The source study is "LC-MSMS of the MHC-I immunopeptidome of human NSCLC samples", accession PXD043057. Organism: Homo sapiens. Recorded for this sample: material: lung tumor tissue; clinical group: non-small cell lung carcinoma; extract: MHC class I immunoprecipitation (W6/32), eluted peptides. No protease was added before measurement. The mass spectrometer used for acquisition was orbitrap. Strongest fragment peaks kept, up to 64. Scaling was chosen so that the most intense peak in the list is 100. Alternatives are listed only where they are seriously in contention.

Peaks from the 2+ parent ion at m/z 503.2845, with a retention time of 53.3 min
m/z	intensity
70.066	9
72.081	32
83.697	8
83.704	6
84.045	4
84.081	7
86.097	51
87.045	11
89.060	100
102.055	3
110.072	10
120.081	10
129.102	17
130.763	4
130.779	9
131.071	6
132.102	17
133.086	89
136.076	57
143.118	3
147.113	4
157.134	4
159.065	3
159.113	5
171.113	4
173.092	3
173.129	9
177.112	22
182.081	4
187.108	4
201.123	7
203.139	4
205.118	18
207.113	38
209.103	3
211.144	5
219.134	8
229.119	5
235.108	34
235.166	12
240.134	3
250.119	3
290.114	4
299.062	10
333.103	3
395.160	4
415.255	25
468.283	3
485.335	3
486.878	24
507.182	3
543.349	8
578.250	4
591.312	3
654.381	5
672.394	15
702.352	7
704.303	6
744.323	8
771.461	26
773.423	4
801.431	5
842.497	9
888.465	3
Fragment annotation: y2 +SV = 205.12; y4 +PL = 415.26; y5 +K = 543.35; y6 +E = 672.39; y7 +V = 771.46; y8 +A = 842.50; b2 +YA = 235.11; b5 +VEK = 591.31; y2-H2O = 187.11; y6-H2O = 654.38; a2 = 207.11; int AV-CO = 143.12; int AV = 171.11; int LS-CO = 173.13; int LS = 201.12; int PL = 211.14; int VE = 229.12; int EKPL = 468.28; immonium P = 70.07; immonium V = 72.08; immonium E-H2O = 84.05; immonium K-NH3 = 84.08; immonium L/I = 86.10; immonium E = 102.06; immonium Y = 136.08
Leading candidate: YAVEKPLSV (confident)
Modified residues: none | Calculated mass: 1004.5542 Da | Mass error: +0.2 ppm | Cleavages seen: 6 of 8 | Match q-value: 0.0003 | Precursor neutral mass: 1004.554 Da | Order not shown by the fragments: P6-L7, S8-V9